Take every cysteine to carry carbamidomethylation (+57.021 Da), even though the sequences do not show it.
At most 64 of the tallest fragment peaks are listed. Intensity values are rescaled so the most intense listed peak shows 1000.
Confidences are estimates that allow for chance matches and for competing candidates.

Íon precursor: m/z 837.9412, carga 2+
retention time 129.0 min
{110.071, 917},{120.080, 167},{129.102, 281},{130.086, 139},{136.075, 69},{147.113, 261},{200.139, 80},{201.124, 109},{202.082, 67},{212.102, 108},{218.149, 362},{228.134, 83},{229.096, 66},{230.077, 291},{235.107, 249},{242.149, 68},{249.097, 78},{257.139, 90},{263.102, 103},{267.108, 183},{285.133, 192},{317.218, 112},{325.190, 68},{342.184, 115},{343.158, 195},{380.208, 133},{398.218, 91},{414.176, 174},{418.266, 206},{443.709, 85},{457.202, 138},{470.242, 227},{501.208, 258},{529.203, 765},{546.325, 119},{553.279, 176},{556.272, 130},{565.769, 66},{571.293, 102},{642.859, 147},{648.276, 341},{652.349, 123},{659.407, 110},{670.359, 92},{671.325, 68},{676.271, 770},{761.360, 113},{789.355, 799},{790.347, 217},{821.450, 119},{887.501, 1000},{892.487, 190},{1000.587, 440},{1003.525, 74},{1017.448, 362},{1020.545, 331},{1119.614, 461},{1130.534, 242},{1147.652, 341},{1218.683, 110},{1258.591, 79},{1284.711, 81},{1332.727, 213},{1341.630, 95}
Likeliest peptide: NDINVVQAFEVLASR - near certain, 99%
Modifications: none; Elemental formula: C73H119N21O24; Precursor mass error: -3.5 ppm; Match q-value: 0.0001; From protein: Ras-related protein Rab-7b (Rab7b, Q8VEA8); Position in protein: 156-170; Protein's organism: Mus musculus; Residues whose order the peaks leave open: N1-D2, F9-R15
Explained peaks: 821.45 y7, 892.49 y8, 1020.55 y9, 1119.61 y10, 1218.68 y11, 1332.73 y12, 230.08 b2, 343.16 b3, 457.20 b4, 556.27 b5, 1003.53 y9-NH3, 202.08 a2, 120.08 imm F

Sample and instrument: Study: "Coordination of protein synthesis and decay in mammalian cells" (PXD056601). Origin (species): Mus musculus. The enzyme used for digestion was trypsin. Instrument: Orbitrap Exploris 480; fragmentation: HCD.